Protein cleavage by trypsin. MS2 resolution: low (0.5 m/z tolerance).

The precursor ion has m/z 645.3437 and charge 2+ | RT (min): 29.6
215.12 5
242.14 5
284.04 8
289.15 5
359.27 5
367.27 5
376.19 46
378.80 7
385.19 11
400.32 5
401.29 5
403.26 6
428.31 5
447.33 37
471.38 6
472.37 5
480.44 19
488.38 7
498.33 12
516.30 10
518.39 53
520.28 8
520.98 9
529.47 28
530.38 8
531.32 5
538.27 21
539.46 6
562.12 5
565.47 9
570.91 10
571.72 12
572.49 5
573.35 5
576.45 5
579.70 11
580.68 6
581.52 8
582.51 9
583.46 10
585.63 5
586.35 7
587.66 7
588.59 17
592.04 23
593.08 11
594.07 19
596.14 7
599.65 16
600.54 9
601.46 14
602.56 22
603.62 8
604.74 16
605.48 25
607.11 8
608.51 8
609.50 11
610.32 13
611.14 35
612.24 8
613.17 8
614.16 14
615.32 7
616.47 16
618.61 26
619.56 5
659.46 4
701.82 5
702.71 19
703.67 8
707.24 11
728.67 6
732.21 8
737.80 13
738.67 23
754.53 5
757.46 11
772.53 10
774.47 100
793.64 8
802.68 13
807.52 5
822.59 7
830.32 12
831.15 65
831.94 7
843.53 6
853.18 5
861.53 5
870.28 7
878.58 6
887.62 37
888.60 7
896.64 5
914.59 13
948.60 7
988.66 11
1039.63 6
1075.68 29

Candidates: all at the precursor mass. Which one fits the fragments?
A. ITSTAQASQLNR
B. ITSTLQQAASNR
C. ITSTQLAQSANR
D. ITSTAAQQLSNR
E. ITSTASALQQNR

Answer: B

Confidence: 99%
Peak identities: 376.19: y3, 447.33: y4, 518.39: y5, 774.47: y7, 887.62: y8, 988.66: y9, 1075.68: y10, 403.26: b4, 516.30: b5, 772.53: b7, 843.53: b8, 914.59: b9, 359.27: y3-17, 757.46: y7-17, 498.33: b5-18, 754.53: b7-18, 896.64: b9-18, 488.38: a5, 616.47: a6, 888.60: y8 13C